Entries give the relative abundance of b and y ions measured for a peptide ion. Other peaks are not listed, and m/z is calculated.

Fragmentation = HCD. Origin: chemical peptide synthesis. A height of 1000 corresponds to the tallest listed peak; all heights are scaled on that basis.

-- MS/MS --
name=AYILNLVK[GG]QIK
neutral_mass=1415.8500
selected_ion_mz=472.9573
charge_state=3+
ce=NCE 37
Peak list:
147.113 ... 250 y1 / 235.108 ... 500 b2 / 260.197 ... 110 y2 / 348.192 ... 140 b3 / 388.255 ... 250 y3 / 421.777 ... 60 y6(2+) /
461.276 ... 70 b4 / 575.319 ... 60 b5 / 630.393 ... 1000 y4 / 729.462 ... 680 y5 / 842.546 ... 350 y6 / 956.589 ... 640 y7 /
1069.673 ... 220 y8

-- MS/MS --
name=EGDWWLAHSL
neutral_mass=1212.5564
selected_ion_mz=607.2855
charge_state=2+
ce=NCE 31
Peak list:
110.071 ... 240 imm(H) / 132.102 ... 220 y1 / 219.134 ... 200 y2 / 302.098 ... 260 b3 / 356.193 ... 790 y3 / 427.230 ... 600 y4 /
488.178 ... 180 b4 / 540.314 ... 1000 y5 / 726.393 ... 990 y6 / 912.473 ... 200 y7

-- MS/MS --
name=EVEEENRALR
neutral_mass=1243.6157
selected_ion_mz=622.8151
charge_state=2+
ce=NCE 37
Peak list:
175.119 ... 1000 y1 / 229.118 ... 320 b2 / 288.203 ... 133 y2 / 315.196 ... 533 y5(2+) / 358.161 ... 67 b3 / 359.240 ... 293 y3 /
379.717 ... 293 y6(2+) / 444.238 ... 480 y7(2+) / 487.203 ... 27 b4 / 508.760 ... 120 y8(2+) / 515.341 ... 27 y4 / 558.294 ... 480 y9(2+) /
629.384 ... 53 y5 / 758.427 ... 27 y6 / 886.390 ... 93 b7 / 887.469 ... 40 y7 / 957.427 ... 120 b8 / 1016.512 ... 53 y8 /
1070.511 ... 147 b9

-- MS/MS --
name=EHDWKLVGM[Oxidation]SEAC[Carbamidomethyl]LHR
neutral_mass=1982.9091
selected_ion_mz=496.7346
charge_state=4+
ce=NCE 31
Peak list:
156.593 ... 60 y2(2+) / 175.119 ... 770 y1 / 213.135 ... 60 y3(2+) / 267.109 ... 610 b2 / 293.150 ... 110 y4(2+) / 312.178 ... 1000 y2 /
328.668 ... 280 y5(2+) / 382.136 ... 470 b3 / 425.262 ... 930 y3 / 436.706 ... 200 y7(2+) / 483.246 ... 230 b8(2+) / 510.223 ... 120 y8(2+) /
538.734 ... 630 y9(2+) / 556.763 ... 190 b9(2+) / 573.276 ... 230 y14(3+) / 585.293 ... 900 y4 / 588.268 ... 250 y10(2+) / 656.330 ... 960 y5 /
708.858 ... 110 y12(2+) / 785.372 ... 300 y6 / 872.404 ... 420 y7 / 1076.461 ... 110 y9